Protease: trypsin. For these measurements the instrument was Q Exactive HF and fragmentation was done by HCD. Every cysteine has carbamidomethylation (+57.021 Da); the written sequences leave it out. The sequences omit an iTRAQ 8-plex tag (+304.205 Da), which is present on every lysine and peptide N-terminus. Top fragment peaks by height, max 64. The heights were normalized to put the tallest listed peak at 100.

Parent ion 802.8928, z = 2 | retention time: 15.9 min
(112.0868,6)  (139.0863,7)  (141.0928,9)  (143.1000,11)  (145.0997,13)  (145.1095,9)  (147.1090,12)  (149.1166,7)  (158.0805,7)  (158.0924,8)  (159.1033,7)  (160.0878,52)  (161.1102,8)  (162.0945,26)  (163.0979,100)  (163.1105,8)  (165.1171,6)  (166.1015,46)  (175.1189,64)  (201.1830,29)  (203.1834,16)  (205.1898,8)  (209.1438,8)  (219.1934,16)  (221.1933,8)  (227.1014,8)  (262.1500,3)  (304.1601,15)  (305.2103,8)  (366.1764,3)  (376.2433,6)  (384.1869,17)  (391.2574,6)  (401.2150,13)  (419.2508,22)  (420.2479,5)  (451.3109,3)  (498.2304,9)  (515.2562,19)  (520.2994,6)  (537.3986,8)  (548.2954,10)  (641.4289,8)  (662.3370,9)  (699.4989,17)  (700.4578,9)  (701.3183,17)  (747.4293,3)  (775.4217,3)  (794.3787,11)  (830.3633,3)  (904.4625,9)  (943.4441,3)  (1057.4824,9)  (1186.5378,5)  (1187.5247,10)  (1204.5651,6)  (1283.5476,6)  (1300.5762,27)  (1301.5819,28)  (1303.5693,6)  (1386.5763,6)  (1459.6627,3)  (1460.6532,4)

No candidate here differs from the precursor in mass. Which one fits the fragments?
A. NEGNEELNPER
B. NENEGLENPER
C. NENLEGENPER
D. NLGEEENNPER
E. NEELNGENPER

C fits best.

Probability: 0.99
Peak annotations: 175.1189 -> y1, 419.2508 -> b1, 515.2562 -> y4, 701.3183 -> y6, 384.1869 -> y3-NH3, 304.1601 -> y2, 401.2150 -> y3, 794.3787 -> parent-NH3++, 548.2954 -> b2, 1187.5247 -> b8-NH3, 1057.4824 -> y9, 662.3370 -> b3, 498.2304 -> y4-NH3, 904.4625 -> b5, 305.2103 -> intact tag, 158.0924 -> y1-NH3, 520.2994 -> a2, 112.0868 -> immonium R-NH3, 1204.5651 -> b8, 391.2574 -> a1, 1186.5378 -> y10, 830.3633 -> y7, 943.4441 -> y8, 775.4217 -> b4, 747.4293 -> a4